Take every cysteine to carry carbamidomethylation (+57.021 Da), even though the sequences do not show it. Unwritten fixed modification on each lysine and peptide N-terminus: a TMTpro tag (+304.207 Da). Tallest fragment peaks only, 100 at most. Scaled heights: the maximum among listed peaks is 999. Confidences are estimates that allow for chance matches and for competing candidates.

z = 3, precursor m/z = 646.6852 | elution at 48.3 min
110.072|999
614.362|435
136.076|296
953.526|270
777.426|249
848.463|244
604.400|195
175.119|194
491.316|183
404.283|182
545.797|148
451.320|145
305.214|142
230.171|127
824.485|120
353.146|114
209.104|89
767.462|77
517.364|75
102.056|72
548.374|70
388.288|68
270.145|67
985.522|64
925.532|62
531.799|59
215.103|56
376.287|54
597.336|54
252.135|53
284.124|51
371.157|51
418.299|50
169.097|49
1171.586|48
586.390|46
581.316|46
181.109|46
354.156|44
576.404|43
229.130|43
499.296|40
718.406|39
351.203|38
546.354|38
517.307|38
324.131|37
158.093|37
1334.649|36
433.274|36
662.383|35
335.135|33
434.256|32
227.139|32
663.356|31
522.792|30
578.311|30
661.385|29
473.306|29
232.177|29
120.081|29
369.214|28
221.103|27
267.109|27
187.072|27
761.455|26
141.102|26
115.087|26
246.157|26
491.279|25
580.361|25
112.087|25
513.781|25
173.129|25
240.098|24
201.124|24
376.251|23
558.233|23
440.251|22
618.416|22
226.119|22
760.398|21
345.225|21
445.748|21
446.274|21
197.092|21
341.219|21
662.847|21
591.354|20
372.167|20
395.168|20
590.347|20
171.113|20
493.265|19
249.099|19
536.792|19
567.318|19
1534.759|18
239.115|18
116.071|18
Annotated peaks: 175.119 is y_1 +R; 246.157 is y_2 +A; 345.225 is y_3 +V; 446.274 is y_4 +T; 517.307 is y_5 +A; 614.362 is y_6 +P; 777.426 is y_7 +Y; 848.463 is y_8 +A; 985.522 is y_9 +H; 493.265 is y_9 2+; 1171.586 is y_11 +GE; 1334.649 is y_12 +Y; 1534.759 is y_14 +SI; 404.283 is b_1 +V; 491.316 is b_2 +S; 604.400 is b_3 +I; 767.462 is b_4 +Y; 824.485 is b_5 +G; 953.526 is b_6 +E; 545.797 is b_7 2+ +H; 581.316 is b_8 2+ +A; 662.847 is b_9 2+ +Y; 158.093 is y_1-NH3; 229.130 is y_2-NH3; 499.296 is y_5-H2O; 597.336 is y_6-NH3; 760.398 is y_7-NH3; 473.306 is b_2-H2O; 586.390 is b_3-H2O; 536.792 is b_7-H2O 2+; 376.287 is a_1; 576.404 is a_3; 925.532 is a_6; 141.102 is PA-CO internal; 169.097 is PA internal; 171.113 is VA internal; 173.129 is SI-CO internal; 181.109 is HA-CO internal; 187.072 is GE internal; 201.124 is SI internal; 209.104 is HA internal; 239.115 is EH-CO internal; 249.099 is EH-H2O internal; 252.135 is PAT-H2O internal; 267.109 is EH internal; 270.145 is PAT internal; 324.131 is GEH internal; 369.214 is PATV internal; 372.167 is HAY internal; 395.168 is GEHA internal; 440.251 is PATVA internal; 102.056 is E immonium; 110.072 is H immonium; 112.087 is R-NH3 immonium; 136.076 is Y immonium; 305.214 is intact tag
Likeliest peptide: VSIYGEHAYPATVAR 99%
Elemental formula: C82[13C]7H137N21[15N]2O25
Share of listed intensity explained: 75%
Cleavages seen: 14 of 14
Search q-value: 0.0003
Observed mass: 1937.034 Da
Residues whose order the peaks leave open: none

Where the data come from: Material from Arabidopsis thaliana was analysed. Recorded for this sample: material: seedlings; medium: MS solid medium. The protein sample was treated with trypsin for digestion. These are HCD spectra acquired on Q Exactive HF.